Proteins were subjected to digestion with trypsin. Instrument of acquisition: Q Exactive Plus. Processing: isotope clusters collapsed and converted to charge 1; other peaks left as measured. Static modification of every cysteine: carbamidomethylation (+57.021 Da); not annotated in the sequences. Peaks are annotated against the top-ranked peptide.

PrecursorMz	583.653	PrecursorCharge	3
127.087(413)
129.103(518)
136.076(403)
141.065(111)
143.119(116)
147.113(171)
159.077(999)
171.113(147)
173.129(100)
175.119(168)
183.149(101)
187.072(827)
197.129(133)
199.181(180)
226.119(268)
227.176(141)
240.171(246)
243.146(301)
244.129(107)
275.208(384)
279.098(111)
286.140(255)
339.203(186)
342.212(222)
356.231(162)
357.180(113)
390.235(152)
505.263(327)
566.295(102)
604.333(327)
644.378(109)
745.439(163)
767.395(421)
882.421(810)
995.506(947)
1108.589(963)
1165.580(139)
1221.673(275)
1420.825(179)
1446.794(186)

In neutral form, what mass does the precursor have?
Subtract 1.00728 from the m/z and multiply the result by 3: 1747.937 Da.

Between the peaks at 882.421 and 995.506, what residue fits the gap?
Gap 113.085: leucine or isoleucine (L/I), residue mass 113.084.

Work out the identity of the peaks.
129.103 y1-H2O | 136.076 immonium Y | 143.119 internal AV-CO | 147.113 y1 | 159.077 a2 | 171.113 internal AV | 187.072 b2 | 199.181 internal IL-CO | 227.176 internal IL | 243.146 internal AK(carb) | 244.129 y4-H2O^2 | 275.208 y2 | 279.098 internal DY | 286.140 b3 | 342.212 internal VAK(carb) | 356.231 internal AK(carb)I | 357.180 b4 | 390.235 y3 | 505.263 y4 | 604.333 y5 | 767.395 y6 | 882.421 y7 | 995.506 y8 | 1108.589 y9 | 1221.673 y10 | 1446.794 y12-NH3

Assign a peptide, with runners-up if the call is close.
DAVAK(carb)ILLDYVDDKK
Probability: 90%
Other candidates: none in contention

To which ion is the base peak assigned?
Assignment for m/z 159.077: a2, i.e. the first 2 residues (DA), charge 1+, minus CO.

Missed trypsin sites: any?
Missed cleavage count: 1; located after K14.

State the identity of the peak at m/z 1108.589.
That peak, m/z 1108.589, is y9: the last 9 residues (LLDYVDDKK), charge 1+.